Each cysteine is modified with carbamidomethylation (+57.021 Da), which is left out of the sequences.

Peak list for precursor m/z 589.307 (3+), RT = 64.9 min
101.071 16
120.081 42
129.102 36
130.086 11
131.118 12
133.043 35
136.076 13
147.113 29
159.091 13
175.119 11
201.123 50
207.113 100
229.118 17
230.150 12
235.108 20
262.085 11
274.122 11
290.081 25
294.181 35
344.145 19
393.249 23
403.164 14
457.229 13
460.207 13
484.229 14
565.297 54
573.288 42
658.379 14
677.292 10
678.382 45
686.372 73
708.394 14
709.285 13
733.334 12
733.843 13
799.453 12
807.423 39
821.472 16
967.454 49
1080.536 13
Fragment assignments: 147.113 (y1 +K), 294.181 (y2 +F), 393.249 (y3 +V), 565.297 (y5 +GD), 678.382 (y6 +I), 807.423 (y7 +E), 967.454 (y8 +C), 484.229 (y8^2+), 1080.536 (y9 +I), 230.150 (b2 +TK), 460.207 (b4 +DD), 573.288 (b5 +L), 686.372 (b6 +I), 799.453 (b7 +I), 129.102 (y1-18), 130.086 (y1-17), 658.379 (a6), 201.123 (internal DL-28), 229.118 (internal DL), 262.085 (internal CE-28), 274.122 (internal IC), 290.081 (internal CE), 344.145 (internal DDL), 403.164 (internal ICE), 457.229 (internal DDLI), 120.081 (imm F), 133.043 (imm C(cam))
Proposed peptides:
1. TKDDLIICEIGDVFK 99%
Elemental formula: C78H128N18O26S | Explained intensity: 74% | Protein match: POTRA domain-containing protein (SAMM50, A0ABI7YEQ9) | Taxon: Felis catus

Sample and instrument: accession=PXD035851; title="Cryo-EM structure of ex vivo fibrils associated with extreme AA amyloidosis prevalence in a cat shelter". Organism: Felis catus. Conditions of this sample: strain: domestic short hair; material: kidney; health: AA amyloidosis with renal failure; setting: animal shelter. Digest: trypsin. Spectra were acquired by HCD fragmentation; the instrument was Q Exactive.